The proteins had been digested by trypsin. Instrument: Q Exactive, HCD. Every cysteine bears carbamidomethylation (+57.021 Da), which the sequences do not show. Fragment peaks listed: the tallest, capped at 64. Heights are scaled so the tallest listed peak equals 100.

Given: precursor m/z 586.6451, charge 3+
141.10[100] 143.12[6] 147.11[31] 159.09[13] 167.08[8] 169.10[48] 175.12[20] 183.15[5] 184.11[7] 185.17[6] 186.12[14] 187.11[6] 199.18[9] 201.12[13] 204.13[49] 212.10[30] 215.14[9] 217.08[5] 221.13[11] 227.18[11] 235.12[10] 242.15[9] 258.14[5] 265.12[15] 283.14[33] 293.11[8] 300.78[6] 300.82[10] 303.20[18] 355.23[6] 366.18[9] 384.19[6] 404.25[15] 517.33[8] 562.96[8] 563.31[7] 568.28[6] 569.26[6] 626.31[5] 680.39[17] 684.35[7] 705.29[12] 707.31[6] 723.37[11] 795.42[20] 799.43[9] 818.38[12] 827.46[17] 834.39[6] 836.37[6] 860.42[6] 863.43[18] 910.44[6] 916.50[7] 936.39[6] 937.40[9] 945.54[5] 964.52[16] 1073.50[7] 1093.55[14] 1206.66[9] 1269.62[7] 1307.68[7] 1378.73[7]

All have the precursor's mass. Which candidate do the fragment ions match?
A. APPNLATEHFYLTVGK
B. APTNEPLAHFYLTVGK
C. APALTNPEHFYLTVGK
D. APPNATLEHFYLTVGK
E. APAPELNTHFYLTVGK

Option: D; peptide: APPNATLEHFYLTVGK.

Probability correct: 99%
Peak identities: a2 (141.10); y1 (147.11); b2 (169.10); int. PN-CO (184.11); y2-H2O (186.12); y2-NH3 (187.11); int. TV (201.12); y2 (204.13); int. PN (212.10); int. TL (215.14); int. TVG (258.14); int. PNA (283.14); y3 (303.20); int. PNAT (384.19); y4 (404.25); y5 (517.33); y15+++ (562.96); int. PNATLE (626.31); y6 (680.39); y14++ (795.42); y7 (827.46); y8 (964.52); y9 (1093.55); y10 (1206.66); y11 (1307.68); y12 (1378.73)